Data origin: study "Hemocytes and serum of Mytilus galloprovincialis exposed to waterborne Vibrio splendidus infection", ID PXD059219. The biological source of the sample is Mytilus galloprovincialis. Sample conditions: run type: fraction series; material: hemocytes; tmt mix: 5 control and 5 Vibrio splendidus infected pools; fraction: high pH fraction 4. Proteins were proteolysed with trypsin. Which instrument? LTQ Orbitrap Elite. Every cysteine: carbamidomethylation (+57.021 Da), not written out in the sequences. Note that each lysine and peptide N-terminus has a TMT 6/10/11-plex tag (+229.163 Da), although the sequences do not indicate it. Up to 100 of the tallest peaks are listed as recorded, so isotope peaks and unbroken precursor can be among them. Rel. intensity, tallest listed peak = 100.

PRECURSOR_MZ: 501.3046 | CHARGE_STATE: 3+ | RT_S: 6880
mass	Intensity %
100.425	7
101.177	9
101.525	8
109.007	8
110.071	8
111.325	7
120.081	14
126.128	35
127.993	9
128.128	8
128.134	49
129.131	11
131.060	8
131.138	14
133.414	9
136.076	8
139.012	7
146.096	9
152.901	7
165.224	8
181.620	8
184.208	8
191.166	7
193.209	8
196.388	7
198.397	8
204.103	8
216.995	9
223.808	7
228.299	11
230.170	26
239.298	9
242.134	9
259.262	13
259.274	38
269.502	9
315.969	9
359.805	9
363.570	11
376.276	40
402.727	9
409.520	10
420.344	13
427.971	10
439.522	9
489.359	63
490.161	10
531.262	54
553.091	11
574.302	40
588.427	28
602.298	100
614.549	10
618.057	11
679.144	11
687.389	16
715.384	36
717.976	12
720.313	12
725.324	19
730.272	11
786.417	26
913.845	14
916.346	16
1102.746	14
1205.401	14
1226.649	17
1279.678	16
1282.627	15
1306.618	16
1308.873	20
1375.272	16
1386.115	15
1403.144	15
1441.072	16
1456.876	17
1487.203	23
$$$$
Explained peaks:
376.276  y1+ +K
489.359  y2+ +L
588.427  y3+ +V
531.262  b3+ +EDG
602.298  b4+ +A
715.384  b5+ +I
786.417  b6+ +A
574.302  a4+
687.389  a5+
230.170  tag ion
126.128  reporter
128.128  reporter
128.134  reporter
129.131  reporter
131.138  reporter
Putative peptide: EDGAIAQVLK (99%)
PTMs: only the fixed ones | Elemental formula: C61[13C]8H118N14[15N]2O20 | Calculated mass: 1500.8917 Da | Error: +0.2 ppm | Cleavages seen: 7 of 9 | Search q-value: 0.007 | Organism: Mytilus galloprovincialis | Neutral mass: 1500.892 Da | Stretches of unproven order: E1-G3